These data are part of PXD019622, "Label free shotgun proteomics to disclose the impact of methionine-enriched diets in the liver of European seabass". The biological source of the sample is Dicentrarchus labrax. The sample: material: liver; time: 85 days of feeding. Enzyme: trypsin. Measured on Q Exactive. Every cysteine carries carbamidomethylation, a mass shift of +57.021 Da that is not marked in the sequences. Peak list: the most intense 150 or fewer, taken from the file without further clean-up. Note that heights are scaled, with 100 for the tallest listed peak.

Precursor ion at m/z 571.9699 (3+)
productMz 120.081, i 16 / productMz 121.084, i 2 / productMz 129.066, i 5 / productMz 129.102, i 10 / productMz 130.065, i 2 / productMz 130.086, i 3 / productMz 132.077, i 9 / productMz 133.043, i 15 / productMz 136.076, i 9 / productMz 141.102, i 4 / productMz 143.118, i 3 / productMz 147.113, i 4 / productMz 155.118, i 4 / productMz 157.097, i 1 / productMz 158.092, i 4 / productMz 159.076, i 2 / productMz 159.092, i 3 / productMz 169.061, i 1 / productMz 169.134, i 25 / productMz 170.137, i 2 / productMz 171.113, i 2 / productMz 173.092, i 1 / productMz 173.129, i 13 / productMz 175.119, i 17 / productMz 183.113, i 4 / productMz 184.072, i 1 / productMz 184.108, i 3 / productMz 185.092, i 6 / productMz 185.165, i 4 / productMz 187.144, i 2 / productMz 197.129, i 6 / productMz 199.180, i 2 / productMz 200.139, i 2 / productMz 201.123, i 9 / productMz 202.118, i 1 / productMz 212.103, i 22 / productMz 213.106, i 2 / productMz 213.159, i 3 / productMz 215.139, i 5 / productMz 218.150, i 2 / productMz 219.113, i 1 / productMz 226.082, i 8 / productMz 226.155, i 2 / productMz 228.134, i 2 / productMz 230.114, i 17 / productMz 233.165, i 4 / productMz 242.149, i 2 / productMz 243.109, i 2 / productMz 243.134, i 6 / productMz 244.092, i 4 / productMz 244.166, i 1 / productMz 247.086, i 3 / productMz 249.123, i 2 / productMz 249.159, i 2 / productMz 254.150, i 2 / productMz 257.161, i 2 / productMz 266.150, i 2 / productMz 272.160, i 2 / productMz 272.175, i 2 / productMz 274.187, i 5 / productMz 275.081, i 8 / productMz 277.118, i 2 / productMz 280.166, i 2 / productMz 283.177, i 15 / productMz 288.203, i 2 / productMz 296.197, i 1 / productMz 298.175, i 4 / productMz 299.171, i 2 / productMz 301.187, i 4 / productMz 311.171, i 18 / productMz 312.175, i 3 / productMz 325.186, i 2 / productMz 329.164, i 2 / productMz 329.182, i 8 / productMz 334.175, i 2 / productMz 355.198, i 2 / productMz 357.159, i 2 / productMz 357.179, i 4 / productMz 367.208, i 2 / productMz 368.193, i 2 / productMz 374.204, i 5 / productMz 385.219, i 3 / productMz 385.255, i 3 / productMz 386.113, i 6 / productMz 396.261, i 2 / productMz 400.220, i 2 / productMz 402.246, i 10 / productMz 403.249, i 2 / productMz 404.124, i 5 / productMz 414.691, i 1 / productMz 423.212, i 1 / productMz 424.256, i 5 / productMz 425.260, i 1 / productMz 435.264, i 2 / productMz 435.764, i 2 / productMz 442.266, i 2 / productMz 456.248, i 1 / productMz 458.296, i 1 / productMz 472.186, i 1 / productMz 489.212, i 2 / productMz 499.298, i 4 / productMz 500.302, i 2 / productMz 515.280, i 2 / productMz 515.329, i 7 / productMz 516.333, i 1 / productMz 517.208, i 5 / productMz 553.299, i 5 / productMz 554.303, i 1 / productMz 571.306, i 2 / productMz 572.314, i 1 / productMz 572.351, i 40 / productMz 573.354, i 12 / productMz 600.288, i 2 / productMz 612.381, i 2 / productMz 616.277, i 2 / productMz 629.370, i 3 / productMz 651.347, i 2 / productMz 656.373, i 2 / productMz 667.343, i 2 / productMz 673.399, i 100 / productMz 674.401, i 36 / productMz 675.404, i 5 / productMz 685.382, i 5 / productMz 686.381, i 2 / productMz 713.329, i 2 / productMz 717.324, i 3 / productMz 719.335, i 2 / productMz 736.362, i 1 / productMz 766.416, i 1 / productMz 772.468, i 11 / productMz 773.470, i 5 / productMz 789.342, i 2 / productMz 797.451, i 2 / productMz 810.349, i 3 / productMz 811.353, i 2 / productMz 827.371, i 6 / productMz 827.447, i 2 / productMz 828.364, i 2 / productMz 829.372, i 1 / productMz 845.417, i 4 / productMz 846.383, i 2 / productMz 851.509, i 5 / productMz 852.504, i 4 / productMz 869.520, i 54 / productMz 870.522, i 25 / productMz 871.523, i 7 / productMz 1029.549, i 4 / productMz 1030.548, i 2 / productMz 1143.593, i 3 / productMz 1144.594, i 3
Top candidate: GATVIENCPVTGIQVR [very high]
Calculated mass: 1712.8880 Da; Error: -0.0 ppm; Bond coverage: 13 of 15; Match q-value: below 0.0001; Protein: Sarcosine dehydrogenase, mitochondrial (sardh, A0A8C4NZ72); Organism: Dicentrarchus labrax; Observed mass: 1712.888 Da; Stretches of unproven order: G1-A2, T11-G12
Fragment assignments:
y1 175.12
y2 274.19
y3 402.25
y4 515.33
y6 673.40
y7 772.47
y8 869.52
y8 2+ 435.26
y9 1029.55
y9 2+ 515.28
y10 1143.59
b2 129.07
b3 230.11
b4 329.18
b5 442.27
y1-NH3 158.09
y2-NH3 257.16
y3-NH3 385.22
y6-NH3 656.37
y8-H2O 851.51
b3-H2O 212.10
b4-H2O 311.17
b5-H2O 424.26
b6-H2O 553.30
b7-H2O 667.34
b8-H2O 827.37
a3 202.12
a4 301.19
int. GI-CO 143.12
int. TG 159.08
int. PV-CO 169.13
int. GI 171.11
int. AT 173.09
int. TV-CO 173.13
int. TV-H2O 183.11
int. VI-CO 185.17
int. PV 197.13
int. QV-CO 200.14
int. TV 201.12
int. VI 213.16
int. IE-CO 215.14
int. EN-H2O 226.08
int. QV 228.13
int. IQ 242.15
int. IE 243.13
int. EN 244.09
int. NC-CO 247.09
int. ATV-H2O 254.15
int. ATV 272.16
int. NC 275.08
int. PVT-H2O 280.17
int. PVT 298.18
int. GIQ 299.17
int. PVTG 355.20
int. CPV 357.16
int. IEN 357.18
int. ENC-H2O 386.11
int. TGIQ 400.22
int. ENC 404.12
int. VIEN 456.25
int. IENC 517.21
imm(C(cam)) 133.04
int. PV-CO isotope 170.14
b3-H2O isotope 213.11
b4-H2O isotope 312.18
y3 isotope 403.25
b5-H2O isotope 425.26
y8 2+ isotope 435.76
y4 isotope 516.33
b6-H2O isotope 554.30
y6 isotope 674.40
y6 2nd isotope 675.40
y7 isotope 773.47
y8 isotope 870.52
y8 2nd isotope 871.52
y9 isotope 1030.55
y10 isotope 1144.59